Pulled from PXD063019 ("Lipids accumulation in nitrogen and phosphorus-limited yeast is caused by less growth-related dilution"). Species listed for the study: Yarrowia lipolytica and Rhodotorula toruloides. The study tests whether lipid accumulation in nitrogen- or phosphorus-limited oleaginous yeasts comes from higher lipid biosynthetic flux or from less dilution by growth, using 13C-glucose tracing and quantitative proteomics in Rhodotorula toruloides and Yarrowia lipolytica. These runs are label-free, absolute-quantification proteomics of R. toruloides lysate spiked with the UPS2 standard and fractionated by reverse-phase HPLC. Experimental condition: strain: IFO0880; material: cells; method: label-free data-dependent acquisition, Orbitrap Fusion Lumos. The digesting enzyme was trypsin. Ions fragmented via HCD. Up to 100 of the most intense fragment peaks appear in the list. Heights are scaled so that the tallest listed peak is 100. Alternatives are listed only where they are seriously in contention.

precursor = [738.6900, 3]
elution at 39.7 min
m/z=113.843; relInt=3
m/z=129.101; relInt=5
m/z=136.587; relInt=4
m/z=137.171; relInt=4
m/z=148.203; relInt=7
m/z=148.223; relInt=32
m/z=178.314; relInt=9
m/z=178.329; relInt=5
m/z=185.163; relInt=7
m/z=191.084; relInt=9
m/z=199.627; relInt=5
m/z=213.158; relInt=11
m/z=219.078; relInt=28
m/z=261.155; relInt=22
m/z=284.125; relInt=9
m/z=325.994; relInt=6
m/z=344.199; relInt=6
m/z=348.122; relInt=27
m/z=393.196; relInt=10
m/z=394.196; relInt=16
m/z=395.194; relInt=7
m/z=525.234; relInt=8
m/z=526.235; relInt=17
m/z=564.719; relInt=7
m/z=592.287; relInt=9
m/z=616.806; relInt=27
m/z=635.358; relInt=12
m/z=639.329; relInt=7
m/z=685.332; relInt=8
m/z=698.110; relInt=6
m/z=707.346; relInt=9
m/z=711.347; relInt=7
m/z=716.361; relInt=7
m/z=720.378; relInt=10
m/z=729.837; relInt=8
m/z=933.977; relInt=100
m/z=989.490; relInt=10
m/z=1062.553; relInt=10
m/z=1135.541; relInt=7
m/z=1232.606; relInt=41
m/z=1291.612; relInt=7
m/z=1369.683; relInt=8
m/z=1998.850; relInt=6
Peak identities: 191.08 (a2), 219.08 (b2), 284.13 (b3-CH4SO), 348.12 (b3), 616.81 (y12 2+), 685.33 (y13 2+), 933.98 (y18 2+), 989.49 (y19-H2O 2+), 1135.54 (y11), 1232.61 (y12), 1369.68 (y13)
Call: M[Oxidation]AEPTVTVHPPESPPPGANNR
Chance of being right: 0.90
Could also be: n/a
Molecular formula: C94H148N28O32S; Cleavages seen: 5 of 20; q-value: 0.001; Order taken from the database: M1-A2, P4-V8, P11-R21